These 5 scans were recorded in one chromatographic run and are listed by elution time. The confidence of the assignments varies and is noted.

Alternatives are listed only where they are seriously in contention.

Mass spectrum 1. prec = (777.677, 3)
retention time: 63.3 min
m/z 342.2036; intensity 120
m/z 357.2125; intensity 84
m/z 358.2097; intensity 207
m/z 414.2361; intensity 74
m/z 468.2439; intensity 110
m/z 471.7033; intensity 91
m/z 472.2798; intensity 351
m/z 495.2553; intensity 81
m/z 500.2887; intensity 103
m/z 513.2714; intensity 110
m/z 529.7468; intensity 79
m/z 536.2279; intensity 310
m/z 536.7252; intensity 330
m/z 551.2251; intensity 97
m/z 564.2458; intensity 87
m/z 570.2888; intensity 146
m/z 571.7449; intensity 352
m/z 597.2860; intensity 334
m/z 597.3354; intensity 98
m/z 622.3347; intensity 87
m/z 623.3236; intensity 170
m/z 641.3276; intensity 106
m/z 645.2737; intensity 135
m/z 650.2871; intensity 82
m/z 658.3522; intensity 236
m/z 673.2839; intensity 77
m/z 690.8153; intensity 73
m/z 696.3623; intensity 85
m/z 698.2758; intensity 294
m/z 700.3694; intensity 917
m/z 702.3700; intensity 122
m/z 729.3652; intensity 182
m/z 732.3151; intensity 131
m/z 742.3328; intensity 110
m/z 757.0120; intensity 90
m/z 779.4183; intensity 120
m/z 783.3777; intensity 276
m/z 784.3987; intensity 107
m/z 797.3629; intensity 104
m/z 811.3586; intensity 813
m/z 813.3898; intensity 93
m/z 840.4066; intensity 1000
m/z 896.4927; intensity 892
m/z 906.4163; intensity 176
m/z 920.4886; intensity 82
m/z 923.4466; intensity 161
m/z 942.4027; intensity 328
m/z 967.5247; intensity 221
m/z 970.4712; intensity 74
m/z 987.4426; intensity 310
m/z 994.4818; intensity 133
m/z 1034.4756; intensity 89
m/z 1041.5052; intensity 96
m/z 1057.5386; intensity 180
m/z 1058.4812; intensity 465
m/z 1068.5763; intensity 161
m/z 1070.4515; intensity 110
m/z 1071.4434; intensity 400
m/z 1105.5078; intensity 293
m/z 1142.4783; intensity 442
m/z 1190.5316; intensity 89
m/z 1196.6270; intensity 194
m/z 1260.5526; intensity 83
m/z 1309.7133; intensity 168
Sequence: LEDFYRFSW[Oxidation]EDGM[Oxidation]TNGFGK, probability 40%; alternatively anything else, probability 60%
Neutral mass: 2330.009 Da
Ions assigned:
m/z 342.2036; intensity 120; ann ?
m/z 357.2125; intensity 84; ann ?
m/z 358.2097; intensity 207; ann ?
m/z 414.2361; intensity 74; ann ?
m/z 468.2439; intensity 110; ann ?
m/z 471.7033; intensity 91; ann y9++
m/z 472.2798; intensity 351; ann ?
m/z 495.2553; intensity 81; ann ?
m/z 500.2887; intensity 103; ann ?
m/z 513.2714; intensity 110; ann ?
m/z 529.7468; intensity 79; ann b8++
m/z 536.2279; intensity 310; ann y10++
m/z 536.7252; intensity 330; ann y10++ 13C
m/z 551.2251; intensity 97; ann ?
m/z 564.2458; intensity 87; ann ?
m/z 570.2888; intensity 146; ann ?
m/z 571.7449; intensity 352; ann ?
m/z 597.2860; intensity 334; ann ?
m/z 597.3354; intensity 98; ann ?
m/z 622.3347; intensity 87; ann ?
m/z 623.3236; intensity 170; ann y6
m/z 641.3276; intensity 106; ann ?
m/z 645.2737; intensity 135; ann ?
m/z 650.2871; intensity 82; ann b5-H2O
m/z 658.3522; intensity 236; ann ?
m/z 673.2839; intensity 77; ann ?
m/z 690.8153; intensity 73; ann ?
m/z 696.3623; intensity 85; ann ?
m/z 698.2758; intensity 294; ann ?
m/z 700.3694; intensity 917; ann ?
m/z 702.3700; intensity 122; ann ?
m/z 729.3652; intensity 182; ann ?
m/z 732.3151; intensity 131; ann ?
m/z 742.3328; intensity 110; ann ?
m/z 757.0120; intensity 90; ann ?
m/z 779.4183; intensity 120; ann ?
m/z 783.3777; intensity 276; ann ?
m/z 784.3987; intensity 107; ann ?
m/z 797.3629; intensity 104; ann ?
m/z 811.3586; intensity 813; ann ?
m/z 813.3898; intensity 93; ann ?
m/z 840.4066; intensity 1000; ann ?
m/z 896.4927; intensity 892; ann ?
m/z 906.4163; intensity 176; ann ?
m/z 920.4886; intensity 82; ann ?
m/z 923.4466; intensity 161; ann ?
m/z 942.4027; intensity 328; ann y9
m/z 967.5247; intensity 221; ann ?
m/z 970.4712; intensity 74; ann ?
m/z 987.4426; intensity 310; ann y16++
m/z 994.4818; intensity 133; ann ?
m/z 1034.4756; intensity 89; ann ?
m/z 1041.5052; intensity 96; ann ?
m/z 1057.5386; intensity 180; ann ?
m/z 1058.4812; intensity 465; ann b8
m/z 1068.5763; intensity 161; ann ?
m/z 1070.4515; intensity 110; ann ?
m/z 1071.4434; intensity 400; ann y10
m/z 1105.5078; intensity 293; ann ?
m/z 1142.4783; intensity 442; ann ?
m/z 1190.5316; intensity 89; ann ?
m/z 1196.6270; intensity 194; ann ?
m/z 1260.5526; intensity 83; ann b9
m/z 1309.7133; intensity 168; ann ?

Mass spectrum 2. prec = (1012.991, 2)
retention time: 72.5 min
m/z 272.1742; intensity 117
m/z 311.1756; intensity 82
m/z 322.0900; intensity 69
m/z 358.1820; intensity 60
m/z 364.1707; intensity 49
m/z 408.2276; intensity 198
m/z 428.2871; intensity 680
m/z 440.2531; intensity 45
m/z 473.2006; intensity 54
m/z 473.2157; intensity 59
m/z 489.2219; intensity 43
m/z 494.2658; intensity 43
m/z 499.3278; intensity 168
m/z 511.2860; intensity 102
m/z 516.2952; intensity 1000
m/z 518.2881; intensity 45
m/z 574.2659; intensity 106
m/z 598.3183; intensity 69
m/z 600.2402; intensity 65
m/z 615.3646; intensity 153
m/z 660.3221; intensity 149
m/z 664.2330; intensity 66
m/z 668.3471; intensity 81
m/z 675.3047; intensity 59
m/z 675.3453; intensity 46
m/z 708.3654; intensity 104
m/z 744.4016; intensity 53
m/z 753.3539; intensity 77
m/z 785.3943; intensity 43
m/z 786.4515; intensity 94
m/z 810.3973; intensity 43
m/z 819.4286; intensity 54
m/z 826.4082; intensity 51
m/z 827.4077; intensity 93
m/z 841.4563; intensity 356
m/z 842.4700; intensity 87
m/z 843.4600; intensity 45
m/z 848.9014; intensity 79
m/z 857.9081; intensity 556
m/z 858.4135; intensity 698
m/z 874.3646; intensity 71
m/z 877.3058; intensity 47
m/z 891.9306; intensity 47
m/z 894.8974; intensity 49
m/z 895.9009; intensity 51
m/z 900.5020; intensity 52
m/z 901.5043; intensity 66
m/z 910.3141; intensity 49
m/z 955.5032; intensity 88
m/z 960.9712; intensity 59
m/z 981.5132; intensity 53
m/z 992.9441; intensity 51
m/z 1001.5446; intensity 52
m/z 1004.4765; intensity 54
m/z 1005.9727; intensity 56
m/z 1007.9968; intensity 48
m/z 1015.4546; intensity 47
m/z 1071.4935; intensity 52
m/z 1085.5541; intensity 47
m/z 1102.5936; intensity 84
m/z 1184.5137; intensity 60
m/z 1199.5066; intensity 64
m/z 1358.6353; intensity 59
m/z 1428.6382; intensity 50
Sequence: [Formyl]-ANIPIMDTGENPEVPFPR, probability 30%; alternatively anything else, probability 70%
Neutral mass: 2023.967 Da
Ions assigned:
m/z 272.1742; intensity 117; ann y2
m/z 311.1756; intensity 82; ann ?
m/z 322.0900; intensity 69; ann ?
m/z 358.1820; intensity 60; ann ?
m/z 364.1707; intensity 49; ann ?
m/z 408.2276; intensity 198; ann ?
m/z 428.2871; intensity 680; ann ?
m/z 440.2531; intensity 45; ann ?
m/z 473.2006; intensity 54; ann ?
m/z 473.2157; intensity 59; ann ?
m/z 489.2219; intensity 43; ann ?
m/z 494.2658; intensity 43; ann ?
m/z 499.3278; intensity 168; ann ?
m/z 511.2860; intensity 102; ann ?
m/z 516.2952; intensity 1000; ann y4
m/z 518.2881; intensity 45; ann ?
m/z 574.2659; intensity 106; ann ?
m/z 598.3183; intensity 69; ann ?
m/z 600.2402; intensity 65; ann ?
m/z 615.3646; intensity 153; ann y5
m/z 660.3221; intensity 149; ann ?
m/z 664.2330; intensity 66; ann ?
m/z 668.3471; intensity 81; ann b6
m/z 675.3047; intensity 59; ann ?
m/z 675.3453; intensity 46; ann ?
m/z 708.3654; intensity 104; ann ?
m/z 744.4016; intensity 53; ann y6
m/z 753.3539; intensity 77; ann ?
m/z 785.3943; intensity 43; ann ?
m/z 786.4515; intensity 94; ann ?
m/z 810.3973; intensity 43; ann ?
m/z 819.4286; intensity 54; ann ?
m/z 826.4082; intensity 51; ann ?
m/z 827.4077; intensity 93; ann ?
m/z 841.4563; intensity 356; ann y7
m/z 842.4700; intensity 87; ann ?
m/z 843.4600; intensity 45; ann ?
m/z 848.9014; intensity 79; ann ?
m/z 857.9081; intensity 556; ann ?
m/z 858.4135; intensity 698; ann ?
m/z 874.3646; intensity 71; ann ?
m/z 877.3058; intensity 47; ann ?
m/z 891.9306; intensity 47; ann ?
m/z 894.8974; intensity 49; ann ?
m/z 895.9009; intensity 51; ann ?
m/z 900.5020; intensity 52; ann ?
m/z 901.5043; intensity 66; ann ?
m/z 910.3141; intensity 49; ann ?
m/z 955.5032; intensity 88; ann y8
m/z 960.9712; intensity 59; ann ?
m/z 981.5132; intensity 53; ann ?
m/z 992.9441; intensity 51; ann ?
m/z 1001.5446; intensity 52; ann ?
m/z 1004.4765; intensity 54; ann parent-NH3++
m/z 1005.9727; intensity 56; ann ?
m/z 1007.9968; intensity 48; ann ?
m/z 1015.4546; intensity 47; ann ?
m/z 1071.4935; intensity 52; ann ?
m/z 1085.5541; intensity 47; ann ?
m/z 1102.5936; intensity 84; ann ?
m/z 1184.5137; intensity 60; ann b11
m/z 1199.5066; intensity 64; ann ?
m/z 1358.6353; intensity 59; ann ?
m/z 1428.6382; intensity 50; ann ?

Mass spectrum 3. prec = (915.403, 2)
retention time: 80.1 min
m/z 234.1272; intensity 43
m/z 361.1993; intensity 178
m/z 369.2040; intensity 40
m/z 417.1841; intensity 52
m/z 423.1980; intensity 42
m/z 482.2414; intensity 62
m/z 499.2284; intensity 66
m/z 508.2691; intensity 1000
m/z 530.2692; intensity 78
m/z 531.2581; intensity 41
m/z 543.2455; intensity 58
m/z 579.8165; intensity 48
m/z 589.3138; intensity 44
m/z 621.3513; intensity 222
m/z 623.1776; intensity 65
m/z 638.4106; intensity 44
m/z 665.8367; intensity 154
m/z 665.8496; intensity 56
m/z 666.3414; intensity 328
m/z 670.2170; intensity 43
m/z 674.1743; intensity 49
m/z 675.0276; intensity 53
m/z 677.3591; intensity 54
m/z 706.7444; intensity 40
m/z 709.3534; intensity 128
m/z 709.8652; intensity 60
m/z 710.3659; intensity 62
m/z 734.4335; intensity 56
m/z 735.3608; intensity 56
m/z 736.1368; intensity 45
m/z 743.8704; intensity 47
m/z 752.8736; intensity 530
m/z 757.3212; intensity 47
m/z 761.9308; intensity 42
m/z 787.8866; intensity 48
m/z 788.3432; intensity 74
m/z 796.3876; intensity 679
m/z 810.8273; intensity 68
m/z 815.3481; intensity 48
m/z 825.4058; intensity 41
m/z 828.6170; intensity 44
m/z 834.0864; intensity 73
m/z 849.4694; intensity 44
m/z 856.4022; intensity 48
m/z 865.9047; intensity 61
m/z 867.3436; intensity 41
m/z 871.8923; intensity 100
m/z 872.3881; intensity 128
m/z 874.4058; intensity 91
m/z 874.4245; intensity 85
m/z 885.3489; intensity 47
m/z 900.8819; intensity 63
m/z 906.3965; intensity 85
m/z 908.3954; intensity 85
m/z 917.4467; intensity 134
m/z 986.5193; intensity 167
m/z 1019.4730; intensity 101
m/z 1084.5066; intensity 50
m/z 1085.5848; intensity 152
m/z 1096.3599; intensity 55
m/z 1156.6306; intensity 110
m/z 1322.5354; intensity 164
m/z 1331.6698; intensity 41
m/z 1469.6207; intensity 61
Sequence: SC[Trioxidation]SSSC[Propionamide]AVHDLIFWR, probability 90%
Explained intensity: 61%
Neutral mass: 1828.791 Da
Ions assigned:
m/z 234.1272; intensity 43; ann ?
m/z 361.1993; intensity 178; ann y2
m/z 369.2040; intensity 40; ann ?
m/z 417.1841; intensity 52; ann ?
m/z 423.1980; intensity 42; ann int(AVHD)
m/z 482.2414; intensity 62; ann ?
m/z 499.2284; intensity 66; ann ?
m/z 508.2691; intensity 1000; ann y3
m/z 530.2692; intensity 78; ann ?
m/z 531.2581; intensity 41; ann ?
m/z 543.2455; intensity 58; ann ?
m/z 579.8165; intensity 48; ann ?
m/z 589.3138; intensity 44; ann ?
m/z 621.3513; intensity 222; ann y4
m/z 623.1776; intensity 65; ann ?
m/z 638.4106; intensity 44; ann ?
m/z 665.8367; intensity 154; ann y10++
m/z 665.8496; intensity 56; ann ?
m/z 666.3414; intensity 328; ann ?
m/z 670.2170; intensity 43; ann ?
m/z 674.1743; intensity 49; ann b6
m/z 675.0276; intensity 53; ann ?
m/z 677.3591; intensity 54; ann ?
m/z 706.7444; intensity 40; ann ?
m/z 709.3534; intensity 128; ann y11++
m/z 709.8652; intensity 60; ann ?
m/z 710.3659; intensity 62; ann ?
m/z 734.4335; intensity 56; ann y5
m/z 735.3608; intensity 56; ann ?
m/z 736.1368; intensity 45; ann ?
m/z 743.8704; intensity 47; ann y12-H2O++
m/z 752.8736; intensity 530; ann y12++
m/z 757.3212; intensity 47; ann ?
m/z 761.9308; intensity 42; ann ?
m/z 787.8866; intensity 48; ann y13-NH3++
m/z 788.3432; intensity 74; ann ?
m/z 796.3876; intensity 679; ann y13++
m/z 810.8273; intensity 68; ann ?
m/z 815.3481; intensity 48; ann ?
m/z 825.4058; intensity 41; ann ?
m/z 828.6170; intensity 44; ann ?
m/z 834.0864; intensity 73; ann ?
m/z 849.4694; intensity 44; ann y6
m/z 856.4022; intensity 48; ann ?
m/z 865.9047; intensity 61; ann ?
m/z 867.3436; intensity 41; ann ?
m/z 871.8923; intensity 100; ann y14++
m/z 872.3881; intensity 128; ann y14++ 13C
m/z 874.4058; intensity 91; ann ?
m/z 874.4245; intensity 85; ann ?
m/z 885.3489; intensity 47; ann ?
m/z 900.8819; intensity 63; ann ?
m/z 906.3965; intensity 85; ann parent-H2O++
m/z 908.3954; intensity 85; ann ?
m/z 917.4467; intensity 134; ann ?
m/z 986.5193; intensity 167; ann y7
m/z 1019.4730; intensity 101; ann ?
m/z 1084.5066; intensity 50; ann ?
m/z 1085.5848; intensity 152; ann y8
m/z 1096.3599; intensity 55; ann b10
m/z 1156.6306; intensity 110; ann y9
m/z 1322.5354; intensity 164; ann b12
m/z 1331.6698; intensity 41; ann ?
m/z 1469.6207; intensity 61; ann b13

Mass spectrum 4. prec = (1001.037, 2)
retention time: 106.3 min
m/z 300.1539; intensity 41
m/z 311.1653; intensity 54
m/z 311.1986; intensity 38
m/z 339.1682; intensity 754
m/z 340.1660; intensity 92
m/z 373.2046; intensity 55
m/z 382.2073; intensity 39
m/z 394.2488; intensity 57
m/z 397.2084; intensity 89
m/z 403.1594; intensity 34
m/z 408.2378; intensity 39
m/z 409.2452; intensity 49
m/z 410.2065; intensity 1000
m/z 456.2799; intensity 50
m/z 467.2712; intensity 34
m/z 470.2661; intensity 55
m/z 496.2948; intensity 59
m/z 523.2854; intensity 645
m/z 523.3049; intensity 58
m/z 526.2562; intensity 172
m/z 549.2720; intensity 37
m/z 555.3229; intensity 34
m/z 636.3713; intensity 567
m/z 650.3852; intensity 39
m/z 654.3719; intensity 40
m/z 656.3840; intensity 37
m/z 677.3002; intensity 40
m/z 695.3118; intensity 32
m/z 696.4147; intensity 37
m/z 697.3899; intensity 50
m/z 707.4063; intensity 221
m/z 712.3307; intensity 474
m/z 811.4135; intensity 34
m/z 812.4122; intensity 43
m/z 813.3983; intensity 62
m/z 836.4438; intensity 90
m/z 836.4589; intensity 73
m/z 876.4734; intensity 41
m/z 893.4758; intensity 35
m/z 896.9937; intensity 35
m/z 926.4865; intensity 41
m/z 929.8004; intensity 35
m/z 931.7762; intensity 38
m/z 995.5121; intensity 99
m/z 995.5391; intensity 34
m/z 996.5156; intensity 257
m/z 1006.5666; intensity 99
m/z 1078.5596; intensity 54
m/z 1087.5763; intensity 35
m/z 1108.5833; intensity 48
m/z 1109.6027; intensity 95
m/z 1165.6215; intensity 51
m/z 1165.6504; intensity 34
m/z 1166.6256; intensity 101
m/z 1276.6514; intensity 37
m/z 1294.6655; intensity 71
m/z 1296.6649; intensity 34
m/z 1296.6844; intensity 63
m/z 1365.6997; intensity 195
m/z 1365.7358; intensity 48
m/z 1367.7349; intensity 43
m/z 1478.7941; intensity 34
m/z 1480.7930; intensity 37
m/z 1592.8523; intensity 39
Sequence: [Glu->pyro-Glu]-EVQALIAEGIALVWESYK, probability 75%; alternatively anything else, probability 25%
Neutral mass: 2000.059 Da
Ions assigned:
m/z 300.1539; intensity 41; ann int(EGI)
m/z 311.1653; intensity 54; ann a3
m/z 311.1986; intensity 38; ann ?
m/z 339.1682; intensity 754; ann b3
m/z 340.1660; intensity 92; ann ?
m/z 373.2046; intensity 55; ann ?
m/z 382.2073; intensity 39; ann a4
m/z 394.2488; intensity 57; ann ?
m/z 397.2084; intensity 89; ann y3
m/z 403.1594; intensity 34; ann int(WES)
m/z 408.2378; intensity 39; ann ?
m/z 409.2452; intensity 49; ann ?
m/z 410.2065; intensity 1000; ann b4
m/z 456.2799; intensity 50; ann ?
m/z 467.2712; intensity 34; ann ?
m/z 470.2661; intensity 55; ann ?
m/z 496.2948; intensity 59; ann ?
m/z 523.2854; intensity 645; ann b5
m/z 523.3049; intensity 58; ann ?
m/z 526.2562; intensity 172; ann y4
m/z 549.2720; intensity 37; ann ?
m/z 555.3229; intensity 34; ann ?
m/z 636.3713; intensity 567; ann b6
m/z 650.3852; intensity 39; ann ?
m/z 654.3719; intensity 40; ann ?
m/z 656.3840; intensity 37; ann ?
m/z 677.3002; intensity 40; ann ?
m/z 695.3118; intensity 32; ann y5-NH3
m/z 696.4147; intensity 37; ann ?
m/z 697.3899; intensity 50; ann ?
m/z 707.4063; intensity 221; ann b7
m/z 712.3307; intensity 474; ann y5
m/z 811.4135; intensity 34; ann y6
m/z 812.4122; intensity 43; ann ?
m/z 813.3983; intensity 62; ann ?
m/z 836.4438; intensity 90; ann b8
m/z 836.4589; intensity 73; ann ?
m/z 876.4734; intensity 41; ann ?
m/z 893.4758; intensity 35; ann b9
m/z 896.9937; intensity 35; ann ?
m/z 926.4865; intensity 41; ann ?
m/z 929.8004; intensity 35; ann ?
m/z 931.7762; intensity 38; ann ?
m/z 995.5121; intensity 99; ann y8
m/z 995.5391; intensity 34; ann ?
m/z 996.5156; intensity 257; ann ?
m/z 1006.5666; intensity 99; ann b10
m/z 1078.5596; intensity 54; ann ?
m/z 1087.5763; intensity 35; ann ?
m/z 1108.5833; intensity 48; ann y9
m/z 1109.6027; intensity 95; ann ?
m/z 1165.6215; intensity 51; ann y10
m/z 1165.6504; intensity 34; ann ?
m/z 1166.6256; intensity 101; ann ?
m/z 1276.6514; intensity 37; ann y11-H2O
m/z 1294.6655; intensity 71; ann y11
m/z 1296.6649; intensity 34; ann ?
m/z 1296.6844; intensity 63; ann ?
m/z 1365.6997; intensity 195; ann y12
m/z 1365.7358; intensity 48; ann ?
m/z 1367.7349; intensity 43; ann ?
m/z 1478.7941; intensity 34; ann y13
m/z 1480.7930; intensity 37; ann ?
m/z 1592.8523; intensity 39; ann ?

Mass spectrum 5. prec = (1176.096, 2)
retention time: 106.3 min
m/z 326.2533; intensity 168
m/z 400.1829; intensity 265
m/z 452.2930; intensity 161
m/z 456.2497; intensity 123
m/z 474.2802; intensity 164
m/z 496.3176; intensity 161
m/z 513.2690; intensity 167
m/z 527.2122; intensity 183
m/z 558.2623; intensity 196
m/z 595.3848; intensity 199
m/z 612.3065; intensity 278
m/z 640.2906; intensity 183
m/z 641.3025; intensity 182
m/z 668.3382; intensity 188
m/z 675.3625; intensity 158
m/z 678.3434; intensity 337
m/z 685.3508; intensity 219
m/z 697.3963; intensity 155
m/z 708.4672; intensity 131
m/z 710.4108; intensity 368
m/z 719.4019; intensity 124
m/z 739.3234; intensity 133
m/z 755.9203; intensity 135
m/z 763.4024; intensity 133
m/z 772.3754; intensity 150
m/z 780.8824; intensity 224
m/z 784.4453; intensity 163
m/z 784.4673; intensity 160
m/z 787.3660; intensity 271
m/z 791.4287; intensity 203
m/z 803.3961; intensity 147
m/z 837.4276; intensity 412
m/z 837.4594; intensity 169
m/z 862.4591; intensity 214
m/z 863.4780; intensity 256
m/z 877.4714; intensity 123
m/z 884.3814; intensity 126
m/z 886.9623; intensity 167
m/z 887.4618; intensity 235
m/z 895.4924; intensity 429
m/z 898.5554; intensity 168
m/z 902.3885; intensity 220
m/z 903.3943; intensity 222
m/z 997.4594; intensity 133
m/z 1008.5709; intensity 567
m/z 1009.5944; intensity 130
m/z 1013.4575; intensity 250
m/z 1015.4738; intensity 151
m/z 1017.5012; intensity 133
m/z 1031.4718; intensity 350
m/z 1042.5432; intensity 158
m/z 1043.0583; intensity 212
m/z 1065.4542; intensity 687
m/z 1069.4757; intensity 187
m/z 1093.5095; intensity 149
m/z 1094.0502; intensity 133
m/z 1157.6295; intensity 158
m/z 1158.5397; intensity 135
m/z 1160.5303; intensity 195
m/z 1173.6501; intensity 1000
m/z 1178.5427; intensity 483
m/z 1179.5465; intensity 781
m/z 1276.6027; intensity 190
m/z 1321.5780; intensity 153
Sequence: YFTDLFDYLPLTALVDGQIF, probability 90%
Explained intensity: 31%
Neutral mass: 2350.177 Da
Ions assigned:
m/z 326.2533; intensity 168; ann ?
m/z 400.1829; intensity 265; ann int(VDGQ)
m/z 452.2930; intensity 161; ann ?
m/z 456.2497; intensity 123; ann ?
m/z 474.2802; intensity 164; ann ?
m/z 496.3176; intensity 161; ann ?
m/z 513.2690; intensity 167; ann ?
m/z 527.2122; intensity 183; ann b4
m/z 558.2623; intensity 196; ann ?
m/z 595.3848; intensity 199; ann ?
m/z 612.3065; intensity 278; ann ?
m/z 640.2906; intensity 183; ann b5
m/z 641.3025; intensity 182; ann ?
m/z 668.3382; intensity 188; ann ?
m/z 675.3625; intensity 158; ann ?
m/z 678.3434; intensity 337; ann y6
m/z 685.3508; intensity 219; ann ?
m/z 697.3963; intensity 155; ann ?
m/z 708.4672; intensity 131; ann ?
m/z 710.4108; intensity 368; ann ?
m/z 719.4019; intensity 124; ann ?
m/z 739.3234; intensity 133; ann ?
m/z 755.9203; intensity 135; ann ?
m/z 763.4024; intensity 133; ann ?
m/z 772.3754; intensity 150; ann ?
m/z 780.8824; intensity 224; ann ?
m/z 784.4453; intensity 163; ann ?
m/z 784.4673; intensity 160; ann ?
m/z 787.3660; intensity 271; ann b6
m/z 791.4287; intensity 203; ann y7
m/z 803.3961; intensity 147; ann ?
m/z 837.4276; intensity 412; ann ?
m/z 837.4594; intensity 169; ann ?
m/z 862.4591; intensity 214; ann y8
m/z 863.4780; intensity 256; ann ?
m/z 877.4714; intensity 123; ann ?
m/z 884.3814; intensity 126; ann b7-H2O
m/z 886.9623; intensity 167; ann ?
m/z 887.4618; intensity 235; ann ?
m/z 895.4924; intensity 429; ann ?
m/z 898.5554; intensity 168; ann ?
m/z 902.3885; intensity 220; ann b7
m/z 903.3943; intensity 222; ann b7 13C
m/z 997.4594; intensity 133; ann ?
m/z 1008.5709; intensity 567; ann ?
m/z 1009.5944; intensity 130; ann ?
m/z 1013.4575; intensity 250; ann ?
m/z 1015.4738; intensity 151; ann ?
m/z 1017.5012; intensity 133; ann ?
m/z 1031.4718; intensity 350; ann ?
m/z 1042.5432; intensity 158; ann ?
m/z 1043.0583; intensity 212; ann ?
m/z 1065.4542; intensity 687; ann b8
m/z 1069.4757; intensity 187; ann ?
m/z 1093.5095; intensity 149; ann ?
m/z 1094.0502; intensity 133; ann ?
m/z 1157.6295; intensity 158; ann ?
m/z 1158.5397; intensity 135; ann ?
m/z 1160.5303; intensity 195; ann b9-H2O
m/z 1173.6501; intensity 1000; ann y11
m/z 1178.5427; intensity 483; ann b9
m/z 1179.5465; intensity 781; ann ?
m/z 1276.6027; intensity 190; ann ?
m/z 1321.5780; intensity 153; ann ?

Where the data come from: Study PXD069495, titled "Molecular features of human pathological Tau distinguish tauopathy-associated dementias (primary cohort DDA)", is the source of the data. Species sampled: Homo sapiens. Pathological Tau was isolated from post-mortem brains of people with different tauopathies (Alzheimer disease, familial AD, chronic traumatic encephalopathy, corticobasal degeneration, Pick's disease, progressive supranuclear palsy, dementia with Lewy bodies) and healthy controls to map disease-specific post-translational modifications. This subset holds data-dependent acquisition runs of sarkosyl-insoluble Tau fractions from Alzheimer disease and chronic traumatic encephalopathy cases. Cleavage enzyme: trypsin. Data acquired on timsTOF Pro.